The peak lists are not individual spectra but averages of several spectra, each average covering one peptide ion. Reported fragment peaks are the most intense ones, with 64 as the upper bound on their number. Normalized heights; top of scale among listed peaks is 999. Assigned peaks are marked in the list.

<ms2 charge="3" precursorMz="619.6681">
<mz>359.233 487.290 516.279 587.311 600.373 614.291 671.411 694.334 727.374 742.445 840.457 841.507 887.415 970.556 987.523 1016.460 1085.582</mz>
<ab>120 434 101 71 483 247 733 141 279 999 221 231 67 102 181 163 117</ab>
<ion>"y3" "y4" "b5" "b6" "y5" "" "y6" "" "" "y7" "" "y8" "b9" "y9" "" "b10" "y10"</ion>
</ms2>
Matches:
1) GTLMLANADEVAAIQALR	99%
Mods: none
Formula: C79H137N23O26S
Intensity explained: 77%
Bond coverage: 10 of 17
Order not shown by the fragments: G1-L5, N7-A8, A16-R18

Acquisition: Sample: Zea mays. Method used for fragmentation: CID.